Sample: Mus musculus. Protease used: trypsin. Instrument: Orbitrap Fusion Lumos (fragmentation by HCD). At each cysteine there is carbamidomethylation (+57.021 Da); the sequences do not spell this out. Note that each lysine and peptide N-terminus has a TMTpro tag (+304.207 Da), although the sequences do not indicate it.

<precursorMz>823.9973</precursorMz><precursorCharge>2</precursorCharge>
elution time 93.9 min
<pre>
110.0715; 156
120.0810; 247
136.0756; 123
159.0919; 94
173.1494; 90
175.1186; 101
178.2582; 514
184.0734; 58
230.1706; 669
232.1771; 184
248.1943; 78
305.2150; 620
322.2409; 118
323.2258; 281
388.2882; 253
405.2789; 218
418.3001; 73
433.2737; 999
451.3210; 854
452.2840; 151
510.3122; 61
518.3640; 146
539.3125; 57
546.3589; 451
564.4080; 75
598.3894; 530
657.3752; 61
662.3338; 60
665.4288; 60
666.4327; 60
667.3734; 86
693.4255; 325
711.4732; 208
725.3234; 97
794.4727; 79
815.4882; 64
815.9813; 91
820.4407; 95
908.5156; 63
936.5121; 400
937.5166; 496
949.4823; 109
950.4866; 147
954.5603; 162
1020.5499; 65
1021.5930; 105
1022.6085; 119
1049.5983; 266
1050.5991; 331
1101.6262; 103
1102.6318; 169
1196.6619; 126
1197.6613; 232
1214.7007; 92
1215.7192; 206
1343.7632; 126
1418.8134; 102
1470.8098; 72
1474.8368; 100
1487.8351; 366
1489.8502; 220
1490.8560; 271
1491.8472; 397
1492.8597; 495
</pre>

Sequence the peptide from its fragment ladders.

Neutral mass 1645.980 Da (precursor m/z 823.9973, 2+).

The y ladder begins at 19.018 (water plus a proton) and is read from the C-terminus:
y1 451.3210: +432.3032 = K(+304.21)
y2 598.3894: +147.0684 = F
y3 711.4732: +113.0838 = L/I
y5 954.5603: +243.0871 = a gap, perhaps D + Q, or E + N, or G + W
y6 1101.6262: +147.0659 = F
Whole peptide (MH+) minus the last y ion: 545.36 = a gap, perhaps L/I + Q, after taking off the terminal +304.21

b ladder, starting at 1.007 for a proton, read from the N-terminus:
b1 433.2737: +432.2664 = Q with the terminal +304.21
b2 546.3589: +113.0852 = L/I
b3 693.4255: +147.0666 = F
b5 936.5121: +243.0866 = a gap, perhaps D + Q, or E + N, or G + W
b6 1049.5983: +113.0862 = L/I
b7 1196.6619: +147.0636 = F
Step from the final b ion to the whole peptide (MH+ - H2O): 432.31 = K(+304.21)

These singly charged ions give only part of the sequence: QLF[243.0866 Da]LFK. L is written for L/I.

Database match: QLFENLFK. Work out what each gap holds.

EN weighs 243.086, for the gap of 243.0866.
The whole peptide comes to 1645.969 Da, against 1645.980 measured.

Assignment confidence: 99%
Peaks accounted for: 120.0810 = imm F | 305.2150 = whole tag | 405.2789 = a1 | 433.2737 = b1 | 451.3210 = y1 | 518.3640 = a2 | 546.3589 = b2 | 598.3894 = y2 | 665.4288 = a3 | 693.4255 = b3 | 711.4732 = y3 | 908.5156 = a5 | 936.5121 = b5 | 954.5603 = y5 | 1049.5983 = b6 | 1050.5991 = b6 13C | 1101.6262 = y6 | 1196.6619 = b7